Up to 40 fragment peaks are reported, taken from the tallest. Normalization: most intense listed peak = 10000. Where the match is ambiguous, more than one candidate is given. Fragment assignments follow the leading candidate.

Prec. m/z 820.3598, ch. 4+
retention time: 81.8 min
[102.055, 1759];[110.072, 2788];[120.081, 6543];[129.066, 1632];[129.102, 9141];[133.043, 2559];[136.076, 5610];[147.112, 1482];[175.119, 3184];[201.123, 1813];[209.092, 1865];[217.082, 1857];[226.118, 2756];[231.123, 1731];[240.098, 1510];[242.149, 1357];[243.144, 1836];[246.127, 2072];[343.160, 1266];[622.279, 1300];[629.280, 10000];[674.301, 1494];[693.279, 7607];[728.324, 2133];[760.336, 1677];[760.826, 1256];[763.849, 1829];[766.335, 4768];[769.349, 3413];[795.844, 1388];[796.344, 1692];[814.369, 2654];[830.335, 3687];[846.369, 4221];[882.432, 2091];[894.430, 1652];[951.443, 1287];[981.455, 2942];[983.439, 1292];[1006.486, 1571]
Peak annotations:
* 102.055 = imm. E
* 110.072 = imm. H
* 120.081 = imm. F
* 129.066 = int. AG
* 133.043 = imm. C(cam)
* 136.076 = imm. Y
* 175.119 = y1
* 201.123 = int. LS
* 217.082 = int. DT
* 226.118 = b2-NH3
* 243.144 = b2
* 622.279 = b5
* 629.280 = y5-CH4SO
* 674.301 = y10++
* 693.279 = y5
* 763.849 = y13-CH4SO++
* 766.335 = y6-CH4SO
* 769.349 = b6
* 795.844 = y13++
* 796.344 = y13++ M+1
* 814.369 = y14-CH4SO++
* 830.335 = y6
* 846.369 = y14++
* 882.432 = b7
* 894.430 = y7-CH4SO
Proposed sequence: NKDTYFLSSEEC[+57.0215]ITAGDFQNKHPNM[+15.9949]C[+57.0215]R (high)
PTMs: carbamidomethylation on C12, oxidation on M25 and carbamidomethylation on C26
Chemical formula: C137H208N40O48S3
Monoisotopic mass: 3277.4227 Da
Explained intensity: 71%
Neutral mass: 3277.410 Da

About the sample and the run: Sample from Homo sapiens. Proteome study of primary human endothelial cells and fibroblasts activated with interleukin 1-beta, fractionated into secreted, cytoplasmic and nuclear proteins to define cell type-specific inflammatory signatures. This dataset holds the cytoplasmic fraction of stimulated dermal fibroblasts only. Protease for the digest: trypsin. Ions fragmented via HCD.